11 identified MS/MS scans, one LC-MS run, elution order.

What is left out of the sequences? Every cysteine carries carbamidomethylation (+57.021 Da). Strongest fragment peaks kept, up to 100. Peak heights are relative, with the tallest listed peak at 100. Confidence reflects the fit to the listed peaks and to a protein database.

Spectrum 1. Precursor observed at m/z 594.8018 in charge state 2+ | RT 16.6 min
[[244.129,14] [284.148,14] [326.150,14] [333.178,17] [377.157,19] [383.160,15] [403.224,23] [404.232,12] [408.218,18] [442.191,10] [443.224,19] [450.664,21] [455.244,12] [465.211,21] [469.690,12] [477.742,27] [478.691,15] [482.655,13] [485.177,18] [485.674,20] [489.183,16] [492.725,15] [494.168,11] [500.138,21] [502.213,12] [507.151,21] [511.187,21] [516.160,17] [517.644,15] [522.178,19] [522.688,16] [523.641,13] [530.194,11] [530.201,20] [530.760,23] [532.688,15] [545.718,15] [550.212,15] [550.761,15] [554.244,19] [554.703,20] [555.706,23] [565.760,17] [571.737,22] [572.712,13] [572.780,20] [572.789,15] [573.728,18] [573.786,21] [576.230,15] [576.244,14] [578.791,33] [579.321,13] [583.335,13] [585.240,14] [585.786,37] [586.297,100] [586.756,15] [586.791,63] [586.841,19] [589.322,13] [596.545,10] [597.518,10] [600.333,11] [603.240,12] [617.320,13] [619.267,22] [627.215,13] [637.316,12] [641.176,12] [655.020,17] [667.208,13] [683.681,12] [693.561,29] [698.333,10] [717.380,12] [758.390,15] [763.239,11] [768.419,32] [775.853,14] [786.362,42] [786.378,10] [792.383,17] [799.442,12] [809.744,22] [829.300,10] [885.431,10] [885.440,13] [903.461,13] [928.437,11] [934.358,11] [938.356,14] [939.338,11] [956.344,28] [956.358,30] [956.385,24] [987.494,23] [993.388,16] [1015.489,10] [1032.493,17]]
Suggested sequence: RENVTGEVER
Estimated confidence: 85%
Runners-up: anything else 15%
What each peak is: 383.16 is b3-NH3; 403.22 is y3; 443.22 is b8^2; 585.79 is prec-H2O^2; 586.30 is prec-NH3^2; 786.38 is b7; 885.44 is b8; 903.46 is y8; 1015.49 is y9-NH3; 1032.49 is y9

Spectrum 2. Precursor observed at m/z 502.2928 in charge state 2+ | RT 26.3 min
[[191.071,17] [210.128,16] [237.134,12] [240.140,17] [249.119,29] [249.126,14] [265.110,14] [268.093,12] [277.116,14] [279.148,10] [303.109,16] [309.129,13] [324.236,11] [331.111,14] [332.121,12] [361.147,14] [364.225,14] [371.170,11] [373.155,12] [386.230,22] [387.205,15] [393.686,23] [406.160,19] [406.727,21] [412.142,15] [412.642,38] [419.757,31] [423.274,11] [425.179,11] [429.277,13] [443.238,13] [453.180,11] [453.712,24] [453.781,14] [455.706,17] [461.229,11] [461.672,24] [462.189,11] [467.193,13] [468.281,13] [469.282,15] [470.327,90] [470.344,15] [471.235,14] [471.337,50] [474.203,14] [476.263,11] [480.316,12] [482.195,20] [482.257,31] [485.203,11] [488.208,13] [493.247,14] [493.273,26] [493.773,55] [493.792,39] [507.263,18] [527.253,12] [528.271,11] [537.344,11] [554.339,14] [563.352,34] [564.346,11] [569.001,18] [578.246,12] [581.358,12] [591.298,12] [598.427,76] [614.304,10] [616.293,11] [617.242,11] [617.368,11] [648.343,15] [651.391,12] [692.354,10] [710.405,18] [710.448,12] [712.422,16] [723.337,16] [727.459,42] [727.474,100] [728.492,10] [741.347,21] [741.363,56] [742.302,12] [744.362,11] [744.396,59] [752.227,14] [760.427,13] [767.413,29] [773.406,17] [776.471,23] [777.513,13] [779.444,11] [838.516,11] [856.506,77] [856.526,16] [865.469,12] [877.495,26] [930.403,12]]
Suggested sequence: FEEKPILK
Estimated confidence: 98%
Runners-up: none found
What each peak is: 249.13 is a2; 277.12 is b2; 406.16 is b3; 419.76 is y7-H2O^2; 468.28 is int(EKPI); 470.33 is y4; 493.77 is prec-NH3^2; 598.43 is y5; 710.45 is y6-NH3; 727.47 is y6; 744.40 is b6; 838.52 is y7-H2O; 856.51 is y7

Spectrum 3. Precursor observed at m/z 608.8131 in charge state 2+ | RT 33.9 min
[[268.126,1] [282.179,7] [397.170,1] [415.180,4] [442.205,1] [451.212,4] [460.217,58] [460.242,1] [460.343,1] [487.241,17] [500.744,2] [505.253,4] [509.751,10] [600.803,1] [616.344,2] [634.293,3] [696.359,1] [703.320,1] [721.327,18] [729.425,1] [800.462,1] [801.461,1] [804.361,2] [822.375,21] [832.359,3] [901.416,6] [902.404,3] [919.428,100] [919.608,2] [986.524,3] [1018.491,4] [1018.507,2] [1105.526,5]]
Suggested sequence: TEGEALAQELR
Estimated confidence: 90%
Runners-up: none found
What each peak is: 616.34 is y5; 729.43 is y6; 800.46 is y7; 986.52 is y9

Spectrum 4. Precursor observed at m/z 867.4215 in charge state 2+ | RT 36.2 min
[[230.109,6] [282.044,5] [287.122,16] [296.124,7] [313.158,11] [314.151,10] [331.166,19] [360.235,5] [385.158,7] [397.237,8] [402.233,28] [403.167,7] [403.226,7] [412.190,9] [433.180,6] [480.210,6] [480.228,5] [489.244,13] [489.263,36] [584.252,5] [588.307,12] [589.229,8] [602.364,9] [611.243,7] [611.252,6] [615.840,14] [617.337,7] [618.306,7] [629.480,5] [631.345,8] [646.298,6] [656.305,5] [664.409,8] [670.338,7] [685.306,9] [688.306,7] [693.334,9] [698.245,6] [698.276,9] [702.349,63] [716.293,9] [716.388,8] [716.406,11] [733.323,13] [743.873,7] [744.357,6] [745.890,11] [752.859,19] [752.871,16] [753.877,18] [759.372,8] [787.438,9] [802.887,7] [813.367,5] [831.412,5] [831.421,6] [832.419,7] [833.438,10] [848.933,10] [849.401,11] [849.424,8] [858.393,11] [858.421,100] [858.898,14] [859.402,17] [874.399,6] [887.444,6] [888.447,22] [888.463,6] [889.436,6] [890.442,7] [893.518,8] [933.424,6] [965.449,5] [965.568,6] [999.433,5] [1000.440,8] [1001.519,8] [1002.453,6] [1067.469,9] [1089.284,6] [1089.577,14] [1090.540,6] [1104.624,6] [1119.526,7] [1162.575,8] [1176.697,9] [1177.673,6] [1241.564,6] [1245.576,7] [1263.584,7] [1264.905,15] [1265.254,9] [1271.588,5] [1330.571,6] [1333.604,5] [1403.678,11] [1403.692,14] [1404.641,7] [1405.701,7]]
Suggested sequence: QTTPSMSIGDNISPASK
Estimated confidence: 99%
Runners-up: none found
What each peak is: 331.17 is b3; 402.23 is y4; 403.17 is int(PSMS); 489.26 is y5; 646.30 is b6; 693.33 is y14-H2O^2; 702.35 is y14^2; 716.29 is b7-NH3; 716.39 is y7; 733.32 is b7; 743.87 is y15-H2O^2; 744.36 is y15-NH3^2; 752.87 is y15^2; 831.42 is y8; 858.42 is prec-H2O^2; 858.90 is prec-NH3^2; 859.40 is prec-NH3^2 iso1; 888.45 is y9; 1000.44 is b10-H2O; 1001.52 is y10; 1245.58 is b12; 1403.68 is y14

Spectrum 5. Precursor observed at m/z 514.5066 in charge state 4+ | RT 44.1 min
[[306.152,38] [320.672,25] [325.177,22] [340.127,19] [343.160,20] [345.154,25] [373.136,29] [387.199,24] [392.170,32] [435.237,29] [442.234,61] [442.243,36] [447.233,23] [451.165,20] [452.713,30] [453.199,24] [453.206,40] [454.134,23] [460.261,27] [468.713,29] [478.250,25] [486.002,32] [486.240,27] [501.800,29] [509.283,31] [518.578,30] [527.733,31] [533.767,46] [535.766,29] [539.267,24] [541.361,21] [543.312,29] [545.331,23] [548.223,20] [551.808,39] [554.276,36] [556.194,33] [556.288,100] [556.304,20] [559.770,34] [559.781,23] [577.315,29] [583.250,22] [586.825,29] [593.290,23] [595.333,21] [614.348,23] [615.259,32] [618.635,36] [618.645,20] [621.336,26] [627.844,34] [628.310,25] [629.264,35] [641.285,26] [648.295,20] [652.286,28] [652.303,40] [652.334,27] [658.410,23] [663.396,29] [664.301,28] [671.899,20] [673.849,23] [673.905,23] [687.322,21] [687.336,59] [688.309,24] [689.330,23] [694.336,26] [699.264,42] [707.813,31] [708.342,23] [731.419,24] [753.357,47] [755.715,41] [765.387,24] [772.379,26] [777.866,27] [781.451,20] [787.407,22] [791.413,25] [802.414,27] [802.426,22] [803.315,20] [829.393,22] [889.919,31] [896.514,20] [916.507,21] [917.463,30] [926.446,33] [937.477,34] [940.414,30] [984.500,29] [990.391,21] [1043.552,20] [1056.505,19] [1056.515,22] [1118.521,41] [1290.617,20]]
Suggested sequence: ALQSHDLTAFGNLMNASHK
Estimated confidence: 90%
Runners-up: none found
What each peak is: 442.24 is y4; 486.24 is y9^2; 533.77 is b10-H2O^2; 539.27 is y5-NH3; 556.29 is y5; 559.77 is y10^2; 628.31 is b12^2; 652.30 is b6; 687.32 is y6; 765.39 is b7; 937.48 is b9; 1118.52 is y10; 1290.62 is y12

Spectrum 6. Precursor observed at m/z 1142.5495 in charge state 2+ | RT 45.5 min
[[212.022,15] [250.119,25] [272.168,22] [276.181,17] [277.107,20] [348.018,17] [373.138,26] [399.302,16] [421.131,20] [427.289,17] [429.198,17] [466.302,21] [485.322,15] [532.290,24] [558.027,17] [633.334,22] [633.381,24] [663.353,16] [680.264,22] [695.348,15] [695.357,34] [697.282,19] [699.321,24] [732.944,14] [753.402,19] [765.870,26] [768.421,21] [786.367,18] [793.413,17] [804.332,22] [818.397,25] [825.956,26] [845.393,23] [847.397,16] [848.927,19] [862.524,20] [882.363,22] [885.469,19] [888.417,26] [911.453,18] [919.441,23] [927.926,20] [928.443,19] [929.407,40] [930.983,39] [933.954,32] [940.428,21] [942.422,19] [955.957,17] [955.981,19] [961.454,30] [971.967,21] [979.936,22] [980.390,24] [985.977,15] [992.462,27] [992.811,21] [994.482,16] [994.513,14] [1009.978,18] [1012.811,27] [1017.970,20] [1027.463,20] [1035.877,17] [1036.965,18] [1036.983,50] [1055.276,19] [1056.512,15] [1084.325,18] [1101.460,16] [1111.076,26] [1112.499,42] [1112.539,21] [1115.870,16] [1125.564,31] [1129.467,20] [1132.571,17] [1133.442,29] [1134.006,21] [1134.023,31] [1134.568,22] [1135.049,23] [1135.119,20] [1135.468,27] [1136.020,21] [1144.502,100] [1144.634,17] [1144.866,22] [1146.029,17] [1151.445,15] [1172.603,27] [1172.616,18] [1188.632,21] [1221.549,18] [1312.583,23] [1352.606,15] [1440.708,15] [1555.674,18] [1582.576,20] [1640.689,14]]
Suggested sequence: IVITGMNDQTVSSDGAYM(+15.99)IPR
Estimated confidence: 90%
Runners-up: none found
What each peak is: 272.17 is y2; 427.29 is b4; 466.30 is b5-H2O; 532.29 is y4; 695.36 is y5; 929.41 is y17^2; 979.94 is y18^2; 1027.46 is y19-H2O^2; 1056.51 is b10-NH3; 1112.50 is y10; 1134.02 is prec-NH3^2; 1172.60 is b11

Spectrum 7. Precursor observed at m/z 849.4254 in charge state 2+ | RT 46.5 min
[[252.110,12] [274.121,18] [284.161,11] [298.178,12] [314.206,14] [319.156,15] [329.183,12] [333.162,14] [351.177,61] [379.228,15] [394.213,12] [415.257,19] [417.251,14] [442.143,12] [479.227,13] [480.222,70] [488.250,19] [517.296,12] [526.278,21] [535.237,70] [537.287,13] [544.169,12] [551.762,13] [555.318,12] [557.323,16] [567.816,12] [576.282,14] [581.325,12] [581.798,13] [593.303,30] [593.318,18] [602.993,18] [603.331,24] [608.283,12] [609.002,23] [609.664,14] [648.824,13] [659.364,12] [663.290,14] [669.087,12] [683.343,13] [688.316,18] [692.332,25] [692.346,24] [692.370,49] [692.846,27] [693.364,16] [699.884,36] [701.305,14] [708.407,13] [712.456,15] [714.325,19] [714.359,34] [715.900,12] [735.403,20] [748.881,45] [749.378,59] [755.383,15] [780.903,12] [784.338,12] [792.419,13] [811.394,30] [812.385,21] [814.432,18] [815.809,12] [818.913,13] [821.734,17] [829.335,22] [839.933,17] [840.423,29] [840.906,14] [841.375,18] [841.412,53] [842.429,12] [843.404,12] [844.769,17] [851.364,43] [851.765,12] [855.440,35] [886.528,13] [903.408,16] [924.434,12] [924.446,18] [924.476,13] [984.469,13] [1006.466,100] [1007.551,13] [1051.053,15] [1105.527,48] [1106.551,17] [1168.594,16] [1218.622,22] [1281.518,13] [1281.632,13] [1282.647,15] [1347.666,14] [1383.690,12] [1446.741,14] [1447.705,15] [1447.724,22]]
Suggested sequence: HNVEIVYESTGFFR
Estimated confidence: 99%
Runners-up: none found
What each peak is: 252.11 is b2; 333.16 is b3-H2O; 351.18 is b3; 480.22 is b4; 526.28 is y4; 576.28 is b5-NH3; 593.30 is b5; 692.37 is b6; 714.36 is y6; 780.90 is y13^2; 840.42 is prec-H2O^2; 840.91 is prec-NH3^2; 843.40 is y7; 855.44 is b7; 984.47 is b8; 1006.47 is y8; 1105.53 is y9; 1218.62 is y10; 1347.67 is y11; 1446.74 is y12

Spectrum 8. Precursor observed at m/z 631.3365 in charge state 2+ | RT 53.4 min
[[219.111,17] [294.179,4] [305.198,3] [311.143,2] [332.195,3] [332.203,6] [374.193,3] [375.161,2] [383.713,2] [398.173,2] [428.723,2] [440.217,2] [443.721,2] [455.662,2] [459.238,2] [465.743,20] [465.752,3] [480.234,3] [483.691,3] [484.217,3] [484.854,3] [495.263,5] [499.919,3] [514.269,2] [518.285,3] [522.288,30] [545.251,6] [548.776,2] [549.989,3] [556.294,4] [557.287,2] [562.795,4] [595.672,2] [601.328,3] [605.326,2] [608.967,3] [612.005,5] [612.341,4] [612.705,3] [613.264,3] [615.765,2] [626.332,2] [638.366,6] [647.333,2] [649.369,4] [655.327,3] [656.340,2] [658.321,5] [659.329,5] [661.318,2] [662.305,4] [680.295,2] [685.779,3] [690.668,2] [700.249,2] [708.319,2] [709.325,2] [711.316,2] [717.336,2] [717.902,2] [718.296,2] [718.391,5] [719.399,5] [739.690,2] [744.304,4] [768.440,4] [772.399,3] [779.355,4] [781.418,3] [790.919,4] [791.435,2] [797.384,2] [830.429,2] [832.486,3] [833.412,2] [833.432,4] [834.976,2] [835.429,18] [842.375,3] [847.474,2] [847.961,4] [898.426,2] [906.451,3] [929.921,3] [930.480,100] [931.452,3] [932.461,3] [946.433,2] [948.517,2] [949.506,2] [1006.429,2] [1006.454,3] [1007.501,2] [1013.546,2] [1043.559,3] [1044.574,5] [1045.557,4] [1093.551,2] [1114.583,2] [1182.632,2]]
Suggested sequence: FALPDISEIEK
Estimated confidence: 99%
Runners-up: none found
What each peak is: 219.11 is b2; 332.20 is b3; 465.74 is y8^2; 518.29 is y4; 522.29 is y9^2; 605.33 is y5; 655.33 is int(PDISEI); 718.39 is y6; 833.43 is y7; 930.48 is y8; 1043.56 is y9; 1114.58 is y10
Likely also present: HPYFYAPELLYYANK (3+), giving 545.25 is b4; 658.32 is y5; 708.32 is b5; 779.36 is b6

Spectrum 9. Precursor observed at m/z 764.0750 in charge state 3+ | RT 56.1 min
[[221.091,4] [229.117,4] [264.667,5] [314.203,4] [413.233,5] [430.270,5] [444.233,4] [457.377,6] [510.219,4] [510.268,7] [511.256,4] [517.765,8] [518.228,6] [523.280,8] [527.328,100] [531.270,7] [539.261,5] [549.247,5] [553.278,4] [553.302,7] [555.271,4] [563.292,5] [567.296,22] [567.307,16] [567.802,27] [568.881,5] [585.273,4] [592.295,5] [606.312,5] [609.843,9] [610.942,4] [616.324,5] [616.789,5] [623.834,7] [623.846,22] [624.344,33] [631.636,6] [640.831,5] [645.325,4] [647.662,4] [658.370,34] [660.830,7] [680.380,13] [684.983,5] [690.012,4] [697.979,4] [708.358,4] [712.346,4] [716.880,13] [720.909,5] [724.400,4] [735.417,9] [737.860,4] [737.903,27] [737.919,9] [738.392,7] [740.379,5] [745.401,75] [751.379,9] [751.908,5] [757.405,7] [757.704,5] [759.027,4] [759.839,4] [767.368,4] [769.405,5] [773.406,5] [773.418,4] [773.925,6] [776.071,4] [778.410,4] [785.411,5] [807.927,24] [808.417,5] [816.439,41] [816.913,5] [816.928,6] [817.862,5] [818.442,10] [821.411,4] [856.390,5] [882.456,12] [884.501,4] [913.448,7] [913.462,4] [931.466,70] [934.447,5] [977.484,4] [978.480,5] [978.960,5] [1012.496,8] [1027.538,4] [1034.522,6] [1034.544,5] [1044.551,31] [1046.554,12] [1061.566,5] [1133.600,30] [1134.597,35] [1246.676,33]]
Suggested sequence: GITNLHVPSDVIIDASMPAAIR
Estimated confidence: 90%
Runners-up: none found
What each peak is: 229.12 is int(ID); 430.27 is y4; 517.77 is b10^2; 527.33 is y5; 567.30 is b11^2; 567.80 is b11^2 iso1; 623.85 is b12^2; 624.34 is b12^2 iso1; 658.37 is y6; 680.38 is b13^2; 735.42 is b7; 737.90 is b14^2; 745.40 is y7; 769.41 is y15-H2O^2; 773.42 is b15^2; 773.93 is b15^2 iso1; 778.41 is y15^2; 807.93 is b16-H2O^2; 808.42 is b16-NH3^2; 816.44 is y8; 816.93 is b16^2; 882.46 is b17^2; 913.46 is y9-H2O; 931.47 is y9; 1027.54 is y10-NH3; 1034.52 is b10; 1044.55 is y10; 1133.60 is b11; 1134.60 is b11 iso1; 1246.68 is b12

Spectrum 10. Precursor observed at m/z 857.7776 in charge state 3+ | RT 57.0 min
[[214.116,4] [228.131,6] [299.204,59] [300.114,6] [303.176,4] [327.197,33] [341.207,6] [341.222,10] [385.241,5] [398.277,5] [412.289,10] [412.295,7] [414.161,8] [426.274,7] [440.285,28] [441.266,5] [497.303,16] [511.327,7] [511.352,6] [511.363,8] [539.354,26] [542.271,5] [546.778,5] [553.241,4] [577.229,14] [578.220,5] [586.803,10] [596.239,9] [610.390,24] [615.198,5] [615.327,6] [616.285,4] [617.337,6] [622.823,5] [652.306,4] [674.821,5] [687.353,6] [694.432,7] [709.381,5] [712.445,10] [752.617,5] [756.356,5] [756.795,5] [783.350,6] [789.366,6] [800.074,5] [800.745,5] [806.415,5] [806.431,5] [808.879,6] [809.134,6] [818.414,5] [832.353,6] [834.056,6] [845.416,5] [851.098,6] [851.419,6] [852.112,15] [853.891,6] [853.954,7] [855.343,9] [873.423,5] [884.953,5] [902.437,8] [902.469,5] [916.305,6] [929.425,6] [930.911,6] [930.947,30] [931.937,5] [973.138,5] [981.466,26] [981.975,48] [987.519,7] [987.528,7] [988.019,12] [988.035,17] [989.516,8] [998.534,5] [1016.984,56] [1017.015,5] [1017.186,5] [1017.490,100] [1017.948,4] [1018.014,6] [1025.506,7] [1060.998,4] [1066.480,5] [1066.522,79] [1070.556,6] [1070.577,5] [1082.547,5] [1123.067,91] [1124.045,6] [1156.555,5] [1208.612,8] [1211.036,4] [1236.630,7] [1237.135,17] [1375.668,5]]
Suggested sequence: VGGIIVATGWDEYKPIDGYLGYGK
Estimated confidence: 90%
Runners-up: none found
What each peak is: 214.12 is b3; 228.13 is int(GGI); 299.20 is a4; 327.20 is b4; 385.24 is int(IVAT); 412.29 is a5; 440.29 is b5; 539.35 is b6; 610.39 is b7; 687.35 is y12^2; 852.11 is prec-NH3^3; 902.44 is y15^2; 930.95 is y16^2; 981.47 is y17^2; 981.98 is y17^2 iso1; 1016.98 is y18^2; 1017.49 is y18^2 iso1; 1018.01 is b19^2; 1066.52 is y19^2; 1082.55 is y10; 1123.07 is y20^2; 1236.63 is y23^2; 1237.14 is y23^2 iso1

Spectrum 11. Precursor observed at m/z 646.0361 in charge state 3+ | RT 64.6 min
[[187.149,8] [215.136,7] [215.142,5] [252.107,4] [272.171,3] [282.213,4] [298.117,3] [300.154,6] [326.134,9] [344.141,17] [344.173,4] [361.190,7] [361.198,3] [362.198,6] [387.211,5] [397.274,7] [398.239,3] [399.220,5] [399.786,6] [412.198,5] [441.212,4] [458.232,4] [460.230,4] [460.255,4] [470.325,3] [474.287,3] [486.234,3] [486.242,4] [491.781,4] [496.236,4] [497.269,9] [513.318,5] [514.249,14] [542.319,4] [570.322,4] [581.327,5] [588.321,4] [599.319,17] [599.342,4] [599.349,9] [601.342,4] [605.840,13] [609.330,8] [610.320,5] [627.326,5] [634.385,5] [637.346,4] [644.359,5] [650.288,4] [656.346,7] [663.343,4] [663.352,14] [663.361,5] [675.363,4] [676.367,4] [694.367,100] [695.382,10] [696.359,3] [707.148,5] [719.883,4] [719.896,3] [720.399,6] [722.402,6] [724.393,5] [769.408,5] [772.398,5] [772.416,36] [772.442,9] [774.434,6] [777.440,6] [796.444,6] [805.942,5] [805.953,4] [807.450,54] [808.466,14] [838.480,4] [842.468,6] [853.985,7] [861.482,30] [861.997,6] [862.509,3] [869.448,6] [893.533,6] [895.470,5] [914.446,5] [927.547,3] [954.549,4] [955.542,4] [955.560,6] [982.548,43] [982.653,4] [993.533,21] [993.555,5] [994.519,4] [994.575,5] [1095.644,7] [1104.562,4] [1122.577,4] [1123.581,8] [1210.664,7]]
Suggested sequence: TLLGILDDLPIPSKPTDK
Estimated confidence: 90%
Runners-up: none found
What each peak is: 215.14 is b2; 399.22 is int(GILD); 491.78 is y9^2; 570.32 is y5-H2O; 605.84 is y11^2; 663.35 is y12^2; 675.36 is y6; 719.90 is y13^2; 772.42 is y7; 796.44 is y15-NH3^2; 861.48 is y16^2; 954.55 is b9; 982.55 is y9; 1095.64 is y10; 1210.66 is y11

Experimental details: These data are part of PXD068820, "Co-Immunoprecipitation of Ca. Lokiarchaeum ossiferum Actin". organism=Candidatus Lokiarchaeum ossiferum. The study asks which proteins interact with the archaeal actin homologue (Lokiactin) in the Asgard archaeon Candidatus Lokiarchaeum ossiferum, as part of work on actin-dependent protrusion dynamics and crawling motility. Formaldehyde-crosslinked enrichment cultures were lysed, and Lokiactin complexes were immunoprecipitated with an anti-Lokiactin antibody, with IgG beads as the negative control, in replicate pull-downs. The sample: material: formaldehyde-crosslinked cell lysate; treatment: anti-Lokiactin antibody pull-down; extract: immunoprecipitation, on-bead digest. Proteins were digested with trypsin. Instrument used: timsTOF HT.